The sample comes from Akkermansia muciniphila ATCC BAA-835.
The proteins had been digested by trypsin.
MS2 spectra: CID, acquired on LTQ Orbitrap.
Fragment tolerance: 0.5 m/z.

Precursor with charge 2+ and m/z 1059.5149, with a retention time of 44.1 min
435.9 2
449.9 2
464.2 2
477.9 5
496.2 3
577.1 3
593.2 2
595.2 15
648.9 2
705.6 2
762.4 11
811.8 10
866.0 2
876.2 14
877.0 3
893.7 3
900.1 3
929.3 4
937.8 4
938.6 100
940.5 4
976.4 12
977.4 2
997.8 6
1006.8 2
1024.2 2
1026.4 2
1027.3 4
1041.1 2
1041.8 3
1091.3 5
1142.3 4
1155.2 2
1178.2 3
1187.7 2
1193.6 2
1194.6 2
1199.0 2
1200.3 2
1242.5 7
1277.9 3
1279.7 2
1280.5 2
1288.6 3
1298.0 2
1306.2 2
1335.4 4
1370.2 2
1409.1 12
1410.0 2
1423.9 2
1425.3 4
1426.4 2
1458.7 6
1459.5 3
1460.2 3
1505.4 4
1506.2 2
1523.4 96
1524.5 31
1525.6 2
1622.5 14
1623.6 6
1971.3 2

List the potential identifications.
ELPGVVPFTSDGPNDWM(ox)IK
Probability correct: 98%

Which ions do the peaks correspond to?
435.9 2 unknown
449.9 2 unknown
464.2 2 unknown
477.9 5 unknown
496.2 3 b5
577.1 3 b6-H2O
593.2 2 y4
595.2 15 b6
648.9 2 unknown
705.6 2 unknown
762.4 11 y13++
811.8 10 y14++
866.0 2 unknown
876.2 14 unknown
877.0 3 unknown
893.7 3 unknown
900.1 3 unknown
929.3 4 y17-H2O++
937.8 4 unknown
938.6 100 y17++
940.5 4 b9
976.4 12 y8
977.4 2 y8 iso1
997.8 6 unknown
1006.8 2 unknown
1024.2 2 unknown
1026.4 2 unknown
1027.3 4 b10
1041.1 2 unknown
1041.8 3 unknown
1091.3 5 y9
1142.3 4 b11
1155.2 2 unknown
1178.2 3 y10
1187.7 2 unknown
1193.6 2 unknown
1194.6 2 unknown
1199.0 2 unknown
1200.3 2 unknown
1242.5 7 unknown
1277.9 3 unknown
1279.7 2 unknown
1280.5 2 unknown
1288.6 3 unknown
1298.0 2 unknown
1306.2 2 unknown
1335.4 4 unknown
1370.2 2 unknown
1409.1 12 unknown
1410.0 2 unknown
1423.9 2 unknown
1425.3 4 unknown
1426.4 2 unknown
1458.7 6 unknown
1459.5 3 unknown
1460.2 3 unknown
1505.4 4 y13-H2O
1506.2 2 y13-H2O iso1
1523.4 96 y13
1524.5 31 y13 iso1
1525.6 2 unknown
1622.5 14 y14
1623.6 6 y14 iso1
1971.3 2 unknown

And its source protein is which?
Beta-galactosidase (Amuc_1686, B2UM60), residues 209 to 227.

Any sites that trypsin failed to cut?
It has none.

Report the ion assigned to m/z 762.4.
The peak at m/z 762.4 is the ion y13++, which here means the last 13 residues (PFTSDGPNDWMIK), charge 2+.

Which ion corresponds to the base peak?
m/z 938.6 corresponds to y17++, i.e. the last 17 residues (PGVVPFTSDGPNDWMIK), charge 2+.